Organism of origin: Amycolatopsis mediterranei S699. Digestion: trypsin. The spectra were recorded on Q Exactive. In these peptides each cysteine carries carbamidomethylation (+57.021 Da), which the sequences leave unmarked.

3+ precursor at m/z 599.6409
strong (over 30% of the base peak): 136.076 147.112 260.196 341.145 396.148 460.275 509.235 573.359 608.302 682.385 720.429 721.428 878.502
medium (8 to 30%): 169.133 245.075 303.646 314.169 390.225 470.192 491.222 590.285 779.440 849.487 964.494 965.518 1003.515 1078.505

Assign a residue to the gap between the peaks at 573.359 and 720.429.
gap=147.070; residue=phenylalanine (F); residue mass=147.068

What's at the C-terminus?
Lysine (K).

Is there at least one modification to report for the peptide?
No, there is none to report.

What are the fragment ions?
[(147.112, "y1+"), (260.196, "y2+"), (460.275, "y4+"), (573.359, "y5+"), (720.429, "y6+"), (964.494, "y8+"), (396.148, "b3+"), (509.235, "b4+"), (608.302, "b5+"), (491.222, "b4-H2O+"), (245.075, "internal DE"), (314.169, "internal LAE"), (341.145, "internal PGAD")]

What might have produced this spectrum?
EEHLVPGADEFLAELK, 99%

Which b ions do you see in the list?
b3, b4 and b5.